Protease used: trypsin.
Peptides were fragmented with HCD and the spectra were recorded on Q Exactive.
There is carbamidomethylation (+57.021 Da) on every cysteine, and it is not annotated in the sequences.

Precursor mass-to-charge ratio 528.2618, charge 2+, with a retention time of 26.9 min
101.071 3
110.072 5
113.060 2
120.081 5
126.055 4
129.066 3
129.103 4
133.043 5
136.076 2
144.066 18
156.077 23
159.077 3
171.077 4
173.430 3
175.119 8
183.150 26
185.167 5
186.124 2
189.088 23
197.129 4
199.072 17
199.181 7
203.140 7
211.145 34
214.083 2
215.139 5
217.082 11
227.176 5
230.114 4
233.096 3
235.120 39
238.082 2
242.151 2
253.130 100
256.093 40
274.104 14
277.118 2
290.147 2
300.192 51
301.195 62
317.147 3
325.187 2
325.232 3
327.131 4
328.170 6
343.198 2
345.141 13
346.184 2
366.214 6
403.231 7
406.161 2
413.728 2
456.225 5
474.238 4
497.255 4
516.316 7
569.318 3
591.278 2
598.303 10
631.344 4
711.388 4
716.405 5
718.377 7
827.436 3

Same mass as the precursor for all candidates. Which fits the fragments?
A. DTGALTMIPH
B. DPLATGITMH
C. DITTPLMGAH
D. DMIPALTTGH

Best fit: A
b and y ions that find a matching peak: 9 for A, 1 for B, 1 for C and 1 for D.

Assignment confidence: 90%
Marked peaks: 101.071 GA-CO internal, 110.072 imm H, 129.066 GA internal, 156.077 y1, 159.077 TG internal, 183.150 IP-CO internal, 189.088 a2, 197.129 LT-H2O internal, 199.072 b2-H2O, 211.145 IP internal, 215.139 LT internal, 217.082 b2, 230.114 TGA internal, 233.096 TM internal, 235.120 y2-H2O, 242.151 GAL internal, 253.130 y2, 256.093 b3-H2O, 274.104 b3, 317.147 a4, 327.131 b4-H2O, 343.198 TGAL internal, 345.141 b4, 366.214 y3, 497.255 y4, 598.303 y5, 711.388 y6